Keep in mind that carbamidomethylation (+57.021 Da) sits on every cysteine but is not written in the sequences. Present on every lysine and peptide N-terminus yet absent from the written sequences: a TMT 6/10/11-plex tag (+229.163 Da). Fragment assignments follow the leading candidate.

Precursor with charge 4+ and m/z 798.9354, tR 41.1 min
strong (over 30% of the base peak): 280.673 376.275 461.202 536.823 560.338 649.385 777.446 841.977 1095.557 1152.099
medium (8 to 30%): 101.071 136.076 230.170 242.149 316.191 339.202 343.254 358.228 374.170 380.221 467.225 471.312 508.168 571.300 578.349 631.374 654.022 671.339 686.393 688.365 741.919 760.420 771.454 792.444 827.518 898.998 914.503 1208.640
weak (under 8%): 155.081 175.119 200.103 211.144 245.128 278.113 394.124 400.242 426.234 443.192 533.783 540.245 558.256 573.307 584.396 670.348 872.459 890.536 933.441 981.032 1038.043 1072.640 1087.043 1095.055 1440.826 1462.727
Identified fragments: 376.275 = y(1) +K | 578.349 = y(2) +W[+15.9949] | 649.385 = y(3) +A | 777.446 = y(4) +Q | 890.536 = y(5) +I | 343.254 = b(1) +L | 1072.640 = b(5) | 536.823 = b(5)²⁺ | 741.919 = b(9)²⁺ | 792.444 = b(10)²⁺ +T | 841.977 = b(11)²⁺ +V | 898.998 = b(12)²⁺ +N | 1038.043 = b(14)²⁺ +YD | 1095.557 = b(15)²⁺ +D | 1152.099 = b(16)²⁺ +L | 1208.640 = b(17)²⁺ +I | 560.338 = y(2)-H2O | 631.374 = y(3)-H2O | 760.420 = y(4)-NH3 | 1087.043 = b(15)-NH3²⁺ | 200.103 = internal QA | 242.149 = internal IQ | 278.113 = internal NY | 394.124 = internal YDD | 508.168 = internal NYDD | 101.071 = immonium Q | 136.076 = immonium Y | 230.170 = cleaved tag
Peptide: LENEKPQGQTVNYDDLIQAW[+15.9949]K
Confidence: probable
Error: +1.7 ppm
Explained intensity: 58%
Cleavages seen: 13 of 20
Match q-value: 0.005
Precursor neutral mass: 3191.712 Da

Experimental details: The sample material stems from Oceanidesulfovibrio marinus. Recorded for this sample: run type: fraction series; strain: CS1; material: cells. Proteins were cut into peptides with trypsin. Tandem mass spectra were obtained on Q Exactive Plus by means of HCD fragmentation.